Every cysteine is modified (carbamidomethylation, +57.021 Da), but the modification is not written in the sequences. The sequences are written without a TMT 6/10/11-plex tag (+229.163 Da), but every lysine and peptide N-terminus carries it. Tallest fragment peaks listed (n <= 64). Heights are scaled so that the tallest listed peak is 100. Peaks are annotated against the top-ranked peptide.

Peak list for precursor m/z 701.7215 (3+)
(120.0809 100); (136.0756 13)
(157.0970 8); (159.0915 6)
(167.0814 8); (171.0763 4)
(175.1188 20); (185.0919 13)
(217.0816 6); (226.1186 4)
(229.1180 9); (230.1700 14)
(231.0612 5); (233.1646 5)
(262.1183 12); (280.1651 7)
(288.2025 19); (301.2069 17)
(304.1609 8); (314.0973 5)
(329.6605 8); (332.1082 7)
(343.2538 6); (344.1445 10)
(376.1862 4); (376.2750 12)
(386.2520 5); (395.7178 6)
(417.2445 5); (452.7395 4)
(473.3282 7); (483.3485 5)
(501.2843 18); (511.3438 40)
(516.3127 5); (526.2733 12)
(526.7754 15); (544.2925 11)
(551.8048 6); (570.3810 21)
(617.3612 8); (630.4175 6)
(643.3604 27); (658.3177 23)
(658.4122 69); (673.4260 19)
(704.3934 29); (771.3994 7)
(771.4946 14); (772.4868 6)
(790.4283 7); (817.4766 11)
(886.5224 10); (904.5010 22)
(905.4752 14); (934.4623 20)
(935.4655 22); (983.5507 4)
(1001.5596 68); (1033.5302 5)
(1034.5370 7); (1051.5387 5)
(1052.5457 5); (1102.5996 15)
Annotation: 120.0809 Imm-F | 157.0970 int(PS-CO) | 167.0814 int(PS-H2O) | 175.1188 y1+ | 185.0919 int(PS) | 217.0816 int(DT) | 229.1180 int(ID) | 230.1700 tag ion | 231.0612 int(DD) | 288.2025 y2+ | 301.2069 b1+ | 314.0973 int(DDT-H2O) | 332.1082 int(DDT) | 344.1445 int(IDD) | 376.1862 int(FID) | 417.2445 y3+ | 483.3485 a3+ | 501.2843 y9++ | 511.3438 b3+ | 516.3127 y4+ | 551.8048 y10++ | 617.3612 y5+ | 630.4175 a4+ | 658.3177 y12-NH3++ | 658.4122 b4+ | 704.3934 y6+ | 771.4946 b5+ | 817.4766 y7+ | 886.5224 b6+ | 904.5010 y8+ | 1102.5996 b8+
Interpretation: APIFIDDTPSLSTVEIR
Match probability: 99%
Molecular formula: C92[13C]4H156N21[15N]O30; Monoisotopic mass: 2102.1462 Da; Error: -1.7 ppm; Matched intensity: 58%; Backbone bonds with an ion: 15 of 16; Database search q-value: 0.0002; Species: Oceanidesulfovibrio marinus; Measured neutral mass: 2102.143 Da; Stretches of unproven order: P2-I3

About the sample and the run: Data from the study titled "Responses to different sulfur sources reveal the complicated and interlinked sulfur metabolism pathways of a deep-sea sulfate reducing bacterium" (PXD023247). Sample organism: Oceanidesulfovibrio marinus. The sample: run type: fraction series; strain: CS1; material: cells. The proteins were cleaved with trypsin. Mass spectrometer: Q Exactive Plus. Fragmentation method: HCD.